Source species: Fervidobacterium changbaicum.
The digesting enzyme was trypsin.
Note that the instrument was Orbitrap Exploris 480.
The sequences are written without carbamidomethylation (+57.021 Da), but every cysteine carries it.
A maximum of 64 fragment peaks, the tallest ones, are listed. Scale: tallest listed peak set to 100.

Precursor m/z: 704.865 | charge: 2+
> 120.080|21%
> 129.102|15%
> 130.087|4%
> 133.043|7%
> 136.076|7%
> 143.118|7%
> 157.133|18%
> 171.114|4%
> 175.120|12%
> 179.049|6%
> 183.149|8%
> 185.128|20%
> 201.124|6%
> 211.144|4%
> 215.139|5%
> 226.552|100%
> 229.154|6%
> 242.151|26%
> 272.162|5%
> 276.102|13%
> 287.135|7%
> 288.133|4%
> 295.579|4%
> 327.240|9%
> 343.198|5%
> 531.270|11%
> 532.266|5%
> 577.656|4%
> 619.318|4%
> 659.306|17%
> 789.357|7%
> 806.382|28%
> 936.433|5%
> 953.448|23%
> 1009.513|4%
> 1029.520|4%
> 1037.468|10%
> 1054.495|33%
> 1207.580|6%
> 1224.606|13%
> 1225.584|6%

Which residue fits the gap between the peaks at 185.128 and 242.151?
Spacing 57.023 -> glycine (G), residue mass 57.021.

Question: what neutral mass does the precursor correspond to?
1407.715 Da. Working: subtract the proton mass 1.00728 from the m/z, then multiply by 2.

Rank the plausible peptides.
ALGLTFFSERPGN
Confidence: confident, 99%

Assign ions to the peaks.
imm F 120.080
int(LG-CO) 143.118
a2+ 157.133
int(LG) 171.114
b2+ 185.128
int(LT) 215.139
b3+ 242.151
int(GLT) 272.162
y3+ 287.135
y6+ 659.306
y7-NH3+ 789.357
y7+ 806.382
y8+ 953.448
y9-NH3+ 1037.468
y9+ 1054.495
y11-NH3+ 1207.580
y11+ 1224.606

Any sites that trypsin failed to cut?
No missed cleavages.

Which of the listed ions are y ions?
y3, y6, y7, y8, y9 and y11.

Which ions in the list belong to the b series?
b2 and b3.